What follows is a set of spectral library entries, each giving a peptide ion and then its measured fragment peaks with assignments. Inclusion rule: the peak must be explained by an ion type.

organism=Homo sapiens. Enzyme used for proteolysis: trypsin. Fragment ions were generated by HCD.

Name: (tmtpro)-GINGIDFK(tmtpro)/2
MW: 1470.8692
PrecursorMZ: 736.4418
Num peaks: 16
120.081 999 immonium F
305.215 378 intact tag
362.236 383 b1
447.325 146 a2
451.321 581 y1
475.320 284 b2
589.363 250 b3
598.388 729 y2
646.383 382 b4
713.416 380 y3
731.472 198 a5
759.467 271 b5
874.494 778 b6
883.520 244 y5
997.562 204 y6
1021.563 157 b7
How sure: 0.99

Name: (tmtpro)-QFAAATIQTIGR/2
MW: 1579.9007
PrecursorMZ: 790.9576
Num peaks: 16
175.119 613 y1
305.215 523 intact tag
405.280 294 a1
433.274 869 b1
580.342 391 b2
651.379 391 b3
722.417 386 b4
782.446 194 prec-NH3^2
788.461 205 y7
793.453 391 b5
859.497 296 y8
876.490 232 b6-H2O
894.500 387 b6
930.535 406 y9
1001.571 510 y10
1148.639 999 y11
How sure: 0.99

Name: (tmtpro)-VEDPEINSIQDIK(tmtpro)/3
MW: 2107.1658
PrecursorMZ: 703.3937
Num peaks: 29
184.071 71 int. NS-H2O
199.107 55 int. PE-CO
202.082 98 int. NS
227.102 189 int. PE
228.134 71 int. IN
244.093 86 int. QD
297.155 111 int. INS-H2O
305.215 78 intact tag
315.166 58 int. INS
357.176 39 int. EIN
376.288 49 a1
395.243 49 y4-H2O^2
404.283 143 b1
451.320 700 y1
533.326 127 b2
564.404 315 y2
648.352 999 b3
679.430 272 y3
745.405 56 b4
789.478 47 y4-H2O
790.465 143 y4-NH3
807.489 263 y4
846.452 98 a5
874.447 959 b5
987.531 160 b6
1101.573 40 b7
1102.576 49 b7 isotope
1170.594 84 b8-H2O
1171.597 91 b8-H2O isotope
How sure: 0.99

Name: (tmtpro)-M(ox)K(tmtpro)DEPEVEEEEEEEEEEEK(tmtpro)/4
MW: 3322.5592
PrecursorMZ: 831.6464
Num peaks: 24
231.097 229 int. EE-CO
241.082 954 int. EE-H2O
259.092 828 int. EE
305.215 119 intact tag
370.124 368 int. EEE-H2O
388.135 233 int. EEE
451.320 999 y1
500.292 162 b3^2
562.351 152 y2-H2O
564.814 550 b4^2
580.362 759 y2
677.862 786 b6^2
691.394 148 y3-H2O
709.404 562 y3
727.395 718 b7^2
791.916 793 b8^2
820.436 113 y4-H2O
838.446 353 y4
856.438 621 b9^2
920.959 544 b10^2
967.489 169 y5
985.480 435 b11^2
1050.001 273 b12^2
1114.521 195 b13^2
How sure: 0.99